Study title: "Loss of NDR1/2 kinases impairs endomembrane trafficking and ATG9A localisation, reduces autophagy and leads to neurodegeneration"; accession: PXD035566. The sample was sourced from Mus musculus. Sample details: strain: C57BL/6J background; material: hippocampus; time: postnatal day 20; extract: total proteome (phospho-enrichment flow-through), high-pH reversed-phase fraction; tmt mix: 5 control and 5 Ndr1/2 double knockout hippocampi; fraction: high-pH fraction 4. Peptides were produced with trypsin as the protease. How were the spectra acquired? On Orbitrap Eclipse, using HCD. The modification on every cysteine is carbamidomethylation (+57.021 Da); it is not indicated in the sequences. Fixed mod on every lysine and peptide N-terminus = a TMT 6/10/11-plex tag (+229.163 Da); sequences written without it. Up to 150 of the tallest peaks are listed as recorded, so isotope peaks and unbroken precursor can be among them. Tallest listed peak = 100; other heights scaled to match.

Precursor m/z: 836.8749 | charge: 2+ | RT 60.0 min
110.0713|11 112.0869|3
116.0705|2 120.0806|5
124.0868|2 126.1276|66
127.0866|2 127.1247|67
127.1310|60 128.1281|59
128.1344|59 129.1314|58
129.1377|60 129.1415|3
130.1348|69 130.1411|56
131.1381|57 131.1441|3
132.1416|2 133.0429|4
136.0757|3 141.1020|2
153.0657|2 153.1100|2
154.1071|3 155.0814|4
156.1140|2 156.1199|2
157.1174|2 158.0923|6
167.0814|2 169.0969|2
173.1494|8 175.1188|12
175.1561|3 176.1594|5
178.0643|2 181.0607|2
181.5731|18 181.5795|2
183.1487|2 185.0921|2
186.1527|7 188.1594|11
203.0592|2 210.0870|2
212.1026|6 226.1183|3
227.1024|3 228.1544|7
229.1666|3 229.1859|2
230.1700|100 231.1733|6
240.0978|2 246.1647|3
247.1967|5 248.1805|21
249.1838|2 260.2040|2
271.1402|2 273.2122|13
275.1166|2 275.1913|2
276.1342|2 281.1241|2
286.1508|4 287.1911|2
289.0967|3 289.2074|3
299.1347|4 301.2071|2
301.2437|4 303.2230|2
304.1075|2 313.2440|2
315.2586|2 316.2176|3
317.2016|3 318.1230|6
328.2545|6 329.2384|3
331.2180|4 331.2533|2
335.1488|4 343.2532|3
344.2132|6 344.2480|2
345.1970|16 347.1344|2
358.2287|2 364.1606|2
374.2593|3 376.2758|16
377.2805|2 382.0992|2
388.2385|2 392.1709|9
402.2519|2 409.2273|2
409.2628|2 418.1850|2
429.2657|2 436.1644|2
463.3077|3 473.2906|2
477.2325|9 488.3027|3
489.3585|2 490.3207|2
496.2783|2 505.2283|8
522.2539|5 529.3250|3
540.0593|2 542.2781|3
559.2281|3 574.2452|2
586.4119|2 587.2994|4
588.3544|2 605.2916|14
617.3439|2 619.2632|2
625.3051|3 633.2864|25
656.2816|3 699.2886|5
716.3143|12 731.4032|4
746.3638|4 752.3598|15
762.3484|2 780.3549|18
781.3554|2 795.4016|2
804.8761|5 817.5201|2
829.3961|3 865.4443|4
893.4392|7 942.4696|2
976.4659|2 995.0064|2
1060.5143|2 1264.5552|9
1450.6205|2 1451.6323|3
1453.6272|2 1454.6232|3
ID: DCQFLPGGSM[+15.9949]CR
Confidence: 0.99
Formula: C65[13C]4H110N19[15N]O22S3
Monoisotopic mass: 1671.7370 Da
Precursor mass error: -1.1 ppm
Intensity explained: 72%
Backbone bonds with an ion: 7 of 11
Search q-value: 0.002
Source protein: Disintegrin and metalloproteinase domain-containing protein 9 (Adam9, Q61072)
Neutral mass: 1671.735 Da
Stretches of unproven order: P6-M10
Explained peaks: immonium R-NH3 112.0869 | immonium F 120.0806 | tag reporter 126.1276 | tag reporter 127.1247 | tag reporter 127.1310 | tag reporter 128.1281 | tag reporter 128.1344 | tag reporter 129.1314 | tag reporter 129.1377 | tag reporter 129.1415 | tag reporter 130.1348 | tag reporter 130.1411 | tag reporter 131.1381 | tag reporter 131.1441 | tag reporter iso1 132.1416 | immonium C(cam) 133.0429 | y1-NH3 158.0923 | y1 175.1188 | int. PGG 212.1026 | tag ion 230.1700 | tag ion iso1 231.1733 | int. PGGS 299.1347 | a1 317.2016 | y2-NH3 318.1230 | y2 335.1488 | b1 345.1970 | y3-CH4SO 418.1850 | int. CQF 436.1644 | a2 477.2325 | b2 505.2283 | a3 605.2916 | y6-CH4SO 619.2632 | b3 633.2864 | y7-CH4SO 716.3143 | a4 752.3598 | b4-H2O 762.3484 | b4 780.3549 | b4 iso1 781.3554 | precursor-CH4SO++ 804.8761 | y8-CH4SO 829.3961 | a5 865.4443 | b5 893.4392 | y9-CH4SO 976.4659 | y11-CH4SO 1264.5552